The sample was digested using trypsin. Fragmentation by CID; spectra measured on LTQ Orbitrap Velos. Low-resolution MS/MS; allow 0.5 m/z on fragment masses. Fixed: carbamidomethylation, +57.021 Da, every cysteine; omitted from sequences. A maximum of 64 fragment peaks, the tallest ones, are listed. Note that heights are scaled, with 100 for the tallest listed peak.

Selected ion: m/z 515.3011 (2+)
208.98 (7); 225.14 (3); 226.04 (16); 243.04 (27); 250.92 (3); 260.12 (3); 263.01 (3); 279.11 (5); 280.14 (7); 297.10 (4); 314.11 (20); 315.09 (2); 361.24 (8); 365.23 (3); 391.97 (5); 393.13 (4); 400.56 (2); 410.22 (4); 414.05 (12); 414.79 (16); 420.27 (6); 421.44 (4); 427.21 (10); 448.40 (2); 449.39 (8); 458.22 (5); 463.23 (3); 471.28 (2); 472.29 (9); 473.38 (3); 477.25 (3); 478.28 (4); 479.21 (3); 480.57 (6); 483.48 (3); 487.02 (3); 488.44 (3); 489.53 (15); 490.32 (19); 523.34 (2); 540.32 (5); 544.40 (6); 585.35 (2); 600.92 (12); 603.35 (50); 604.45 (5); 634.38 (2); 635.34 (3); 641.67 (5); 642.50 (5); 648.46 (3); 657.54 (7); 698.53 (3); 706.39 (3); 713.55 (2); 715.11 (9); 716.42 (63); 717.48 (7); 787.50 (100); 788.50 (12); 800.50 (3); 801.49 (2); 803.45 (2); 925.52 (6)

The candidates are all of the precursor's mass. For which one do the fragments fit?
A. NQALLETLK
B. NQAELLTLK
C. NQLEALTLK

A (NQALLETLK).

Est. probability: 99%
Interpreted peaks: {"225.14": "b2-18", "226.04": "b2-17", "243.04": "b2", "260.12": "y2", "297.10": "b3-17", "314.11": "b3", "361.24": "y3", "410.22": "b4-17", "427.21": "b4", "472.29": "y4-18", "473.38": "y4-18 M+1", "490.32": "y4", "523.34": "b5-17", "540.32": "b5", "585.35": "y5-18", "603.35": "y5", "604.45": "y5 M+1", "698.53": "y6-18", "716.42": "y6", "717.48": "y6 M+1", "787.50": "y7", "788.50": "y7 M+1"}